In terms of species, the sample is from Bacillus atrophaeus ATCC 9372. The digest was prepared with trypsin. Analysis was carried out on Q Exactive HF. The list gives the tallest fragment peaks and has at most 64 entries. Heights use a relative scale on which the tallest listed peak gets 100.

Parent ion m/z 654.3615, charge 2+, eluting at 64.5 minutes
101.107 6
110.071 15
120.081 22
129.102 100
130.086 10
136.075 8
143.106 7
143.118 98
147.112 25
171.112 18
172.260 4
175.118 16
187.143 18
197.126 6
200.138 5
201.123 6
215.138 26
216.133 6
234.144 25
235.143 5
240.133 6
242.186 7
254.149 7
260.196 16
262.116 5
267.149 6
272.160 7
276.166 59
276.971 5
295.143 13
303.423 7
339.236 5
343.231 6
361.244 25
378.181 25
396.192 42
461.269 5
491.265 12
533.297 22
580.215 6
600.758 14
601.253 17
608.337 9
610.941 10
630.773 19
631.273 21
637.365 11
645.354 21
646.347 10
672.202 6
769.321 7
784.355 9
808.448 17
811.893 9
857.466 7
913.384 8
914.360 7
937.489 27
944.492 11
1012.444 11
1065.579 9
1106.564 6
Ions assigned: 101.107 immonium K, 120.081 immonium F, 129.102 y1-H2O, 130.086 y1-NH3, 147.112 y1, 215.138 a2, 216.133 y2-H2O, 234.144 y2, 343.231 a3, 461.269 y4, 533.297 y9++, 608.337 y5, 645.354 prec-H2O++, 808.448 y7, 937.489 y8, 1065.579 y9
Sequence: EIKETVFNISK, 0.99
Modifications: none; Formula: C59H98N14O19; Monoisotopic mass: 1306.7133 Da; Share of listed intensity explained: 34%; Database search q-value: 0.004; Protein match: SIR2-like domain-containing protein (BATR1942_18100, A0ABM5M326); Location: 272-282; Order not fixed by the main ion series: E1-I2, T5-V6, N8-I9